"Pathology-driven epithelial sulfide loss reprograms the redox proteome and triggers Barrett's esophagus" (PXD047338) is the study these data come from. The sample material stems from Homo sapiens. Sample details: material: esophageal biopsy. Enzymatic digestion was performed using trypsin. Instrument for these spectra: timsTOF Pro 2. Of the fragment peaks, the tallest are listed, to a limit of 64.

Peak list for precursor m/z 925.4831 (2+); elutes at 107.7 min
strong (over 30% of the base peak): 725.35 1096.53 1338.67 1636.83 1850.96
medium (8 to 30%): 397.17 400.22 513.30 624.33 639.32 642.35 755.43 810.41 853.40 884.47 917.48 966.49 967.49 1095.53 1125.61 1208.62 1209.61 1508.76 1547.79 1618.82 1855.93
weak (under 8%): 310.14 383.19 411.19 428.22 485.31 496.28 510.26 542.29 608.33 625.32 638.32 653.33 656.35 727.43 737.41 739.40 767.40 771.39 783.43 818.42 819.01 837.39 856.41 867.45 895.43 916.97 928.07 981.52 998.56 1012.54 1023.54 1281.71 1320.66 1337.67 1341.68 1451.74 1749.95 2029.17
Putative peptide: TLQGLEIELQSQLSM[Dioxidation]K
Conf.: 45%
Not ruled out: TIQGLEIELQSQLSM[Dioxidation]K 45%
Mass alone cannot separate the I and L versions.
Neutral mass: 1848.952 Da
Peak assignments for the leading candidate: y2 (310.14), y3 (397.17), y4 (510.26), y5 (638.32), y6 (725.35), y7 (853.40), y8 (966.49), y9 (1095.53), y10 (1208.62), y11 (1337.67), y14++ (818.42), b4 (400.22), b5 (513.30), b6 (642.35), b7 (755.43), b8 (884.47), b10 (1125.61), y14-NH3 (1618.82), b4-NH3 (383.19), b5-NH3 (496.28), b6-H2O (624.33), b6-NH3 (625.32), b7-H2O (737.41), b8-NH3 (867.45), a5 (485.31), parent-NH3++ (916.97)